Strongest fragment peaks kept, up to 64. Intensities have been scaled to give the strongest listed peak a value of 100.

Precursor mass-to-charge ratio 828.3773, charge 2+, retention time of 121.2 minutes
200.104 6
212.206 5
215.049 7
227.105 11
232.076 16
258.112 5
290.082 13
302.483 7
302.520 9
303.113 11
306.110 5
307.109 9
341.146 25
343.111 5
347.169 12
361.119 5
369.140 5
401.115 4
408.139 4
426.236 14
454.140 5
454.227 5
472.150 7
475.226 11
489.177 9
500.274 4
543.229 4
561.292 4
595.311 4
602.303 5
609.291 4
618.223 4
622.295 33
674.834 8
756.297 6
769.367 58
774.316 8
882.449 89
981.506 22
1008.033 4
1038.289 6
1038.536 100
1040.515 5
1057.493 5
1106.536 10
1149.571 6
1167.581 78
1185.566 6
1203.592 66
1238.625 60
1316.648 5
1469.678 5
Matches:
1. GECQAEGVLFFQGDR - 0.99
Calculated monoisotopic mass: 1654.7410 Da; Measured neutral mass: 1654.740 Da; Residues the ladder does not order: G1-E2, G13-R15
Fragment assignments: [(200.10, "internal QA"), (232.08, "internal CQ"), (290.08, "b3+"), (303.11, "internal CQA"), (343.11, "internal ECQ-H2O"), (347.17, "y3+"), (361.12, "internal ECQ"), (401.12, "b4-NH3+"), (472.15, "b5-NH3+"), (475.23, "y4+"), (489.18, "b5+"), (618.22, "b6+"), (622.30, "y5+"), (674.83, "y12-H2O++"), (756.30, "b8-H2O+"), (769.37, "y6+"), (774.32, "b8+"), (882.45, "y7+"), (981.51, "y8+"), (1038.54, "y9+"), (1149.57, "y10-H2O+"), (1167.58, "y10+"), (1238.63, "y11+"), (1469.68, "y13+")]

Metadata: The sample is from Homo sapiens. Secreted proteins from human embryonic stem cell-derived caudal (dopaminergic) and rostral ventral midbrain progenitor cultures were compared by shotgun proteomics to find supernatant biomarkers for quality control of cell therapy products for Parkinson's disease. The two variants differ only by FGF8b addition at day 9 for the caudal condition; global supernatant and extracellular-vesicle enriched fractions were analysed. Cleavage enzyme: trypsin. The peptide ions were fragmented by HCD.